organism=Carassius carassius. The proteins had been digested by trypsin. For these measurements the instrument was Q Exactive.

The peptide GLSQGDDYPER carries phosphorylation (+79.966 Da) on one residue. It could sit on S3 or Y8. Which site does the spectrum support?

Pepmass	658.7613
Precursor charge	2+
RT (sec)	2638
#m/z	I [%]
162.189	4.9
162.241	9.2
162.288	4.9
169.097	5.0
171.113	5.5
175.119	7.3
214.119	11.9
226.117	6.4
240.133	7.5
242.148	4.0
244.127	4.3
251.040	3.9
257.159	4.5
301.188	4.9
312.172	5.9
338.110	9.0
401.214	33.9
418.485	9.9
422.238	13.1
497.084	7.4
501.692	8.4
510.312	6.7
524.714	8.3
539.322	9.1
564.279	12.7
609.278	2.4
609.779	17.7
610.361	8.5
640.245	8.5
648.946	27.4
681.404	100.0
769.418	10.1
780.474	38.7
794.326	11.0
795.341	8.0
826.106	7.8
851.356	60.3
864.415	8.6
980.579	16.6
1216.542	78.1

It sits on S3: GLS[Phospho]QGDDYPER. Looking at y(4) at 564.279, y(6) at 794.326 and y(7) at 851.356, the match is with S3, not with Y8.

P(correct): 99%
Marked peaks:
m/z 171.113: b(2)
m/z 175.119: y(1)
m/z 240.133: b(3)-H3PO4
m/z 338.110: b(3)
m/z 401.214: y(3)
m/z 524.714: y(9)-H3PO4²⁺
m/z 564.279: y(4)
m/z 609.779: prec-H3PO4²⁺
m/z 794.326: y(6)
m/z 851.356: y(7)